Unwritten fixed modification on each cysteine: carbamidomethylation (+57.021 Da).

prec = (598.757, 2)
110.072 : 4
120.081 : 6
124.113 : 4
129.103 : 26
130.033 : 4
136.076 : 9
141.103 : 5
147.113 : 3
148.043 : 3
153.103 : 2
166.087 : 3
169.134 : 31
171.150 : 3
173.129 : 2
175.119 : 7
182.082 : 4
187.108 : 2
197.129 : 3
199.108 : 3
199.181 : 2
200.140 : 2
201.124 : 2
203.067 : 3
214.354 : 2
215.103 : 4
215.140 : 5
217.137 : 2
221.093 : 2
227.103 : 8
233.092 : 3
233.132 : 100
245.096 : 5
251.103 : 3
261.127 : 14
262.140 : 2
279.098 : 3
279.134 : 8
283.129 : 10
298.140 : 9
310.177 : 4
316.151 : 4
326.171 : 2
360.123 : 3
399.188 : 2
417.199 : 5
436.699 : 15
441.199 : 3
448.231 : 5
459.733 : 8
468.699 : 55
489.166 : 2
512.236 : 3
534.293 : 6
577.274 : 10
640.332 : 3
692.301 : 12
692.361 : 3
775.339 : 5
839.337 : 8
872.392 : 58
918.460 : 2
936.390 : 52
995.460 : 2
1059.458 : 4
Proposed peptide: M(+15.99)LPM(+15.99)DESWR
Estimated confidence: 0.99
Other possibilities: -
Modifications: oxidation on M1 and oxidation on M4 | Theoretical neutral mass: 1195.5002 Da | Measured neutral mass: 1195.499 Da
Peaks accounted for: 233.132: a2; 872.392: y7-64; 468.699: y7(2+); 936.390: y7; 436.699: y7-64(2+); 261.127: b2; 692.301: y5; 577.274: y4; 839.337: y6; 175.119: y1; 448.231: y3; 775.339: y6-64; 245.096: int(PM(+15.99)); 360.123: int(PM(+15.99)D); 197.129: b2-64; 489.166: int(PM(+15.99)DE)

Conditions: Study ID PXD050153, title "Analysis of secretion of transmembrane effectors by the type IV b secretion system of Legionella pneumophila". The biological source of the sample is Legionella pneumophila. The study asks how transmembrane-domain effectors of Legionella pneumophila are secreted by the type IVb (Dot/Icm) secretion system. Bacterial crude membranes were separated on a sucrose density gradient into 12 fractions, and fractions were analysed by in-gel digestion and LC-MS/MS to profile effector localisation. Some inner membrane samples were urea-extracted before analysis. Proteolytic enzyme: trypsin. Instrument: Q Exactive, HCD.